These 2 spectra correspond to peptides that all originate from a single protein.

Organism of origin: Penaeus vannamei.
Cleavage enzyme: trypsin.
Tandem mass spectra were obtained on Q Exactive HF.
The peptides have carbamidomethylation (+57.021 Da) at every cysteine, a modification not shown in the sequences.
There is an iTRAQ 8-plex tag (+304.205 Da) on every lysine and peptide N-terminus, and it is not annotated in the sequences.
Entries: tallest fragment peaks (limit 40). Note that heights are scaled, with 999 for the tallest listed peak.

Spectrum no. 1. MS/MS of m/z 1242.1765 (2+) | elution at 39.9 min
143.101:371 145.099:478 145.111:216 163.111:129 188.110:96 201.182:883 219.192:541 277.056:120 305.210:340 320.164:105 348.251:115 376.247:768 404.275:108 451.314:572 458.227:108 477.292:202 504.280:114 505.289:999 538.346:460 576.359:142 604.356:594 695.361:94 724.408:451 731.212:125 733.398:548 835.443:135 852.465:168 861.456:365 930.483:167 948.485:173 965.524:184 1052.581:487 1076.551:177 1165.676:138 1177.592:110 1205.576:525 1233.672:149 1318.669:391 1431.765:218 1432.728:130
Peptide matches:
1. AEVEQSQELISLQGESK, 0.99
Annotated peaks:
451.314 → y1
538.346 → y2
724.408 → y4
852.465 → y5
1052.581 → y7
376.247 → b1
505.289 → b2
604.356 → b3
733.398 → b4
861.456 → b5
948.485 → b6
1076.551 → b7
1205.576 → b8
1318.669 → b9
1431.765 → b10
835.443 → y5-NH3
930.483 → b6-H2O
348.251 → a1
477.292 → a2
576.359 → a3
1177.592 → a8
305.210 → tag ion

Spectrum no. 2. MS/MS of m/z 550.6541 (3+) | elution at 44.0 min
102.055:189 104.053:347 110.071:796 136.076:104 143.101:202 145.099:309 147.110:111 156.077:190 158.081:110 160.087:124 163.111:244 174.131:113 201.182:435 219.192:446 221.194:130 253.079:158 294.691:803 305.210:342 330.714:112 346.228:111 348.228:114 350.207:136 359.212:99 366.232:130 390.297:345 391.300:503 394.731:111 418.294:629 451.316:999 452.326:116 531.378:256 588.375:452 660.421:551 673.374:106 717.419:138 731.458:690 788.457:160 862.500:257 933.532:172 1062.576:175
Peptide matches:
1. ILEAMAEHK, 0.99
Annotated peaks:
451.316 → y1
588.375 → y2
294.691 → y2^2+
717.419 → y3
359.212 → y3^2+
788.457 → y4
394.731 → y4^2+
418.294 → b1
531.378 → b2
660.421 → b3
731.458 → b4
862.500 → b5
933.532 → b6
1062.576 → b7
350.207 → y3-H2O^2+
390.297 → a1
102.055 → imm. E
104.053 → imm. M
110.071 → imm. H
305.210 → tag ion

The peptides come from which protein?
Translation initiation factor eIF2B subunit beta (C7M84_001076, A0A423TUT3).

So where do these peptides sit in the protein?
ILEAMAEHK (125-133), AEVEQSQELISLQGESK (134-150).

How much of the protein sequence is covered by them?
The coverage comes to 26 of 339 residues, or 8%.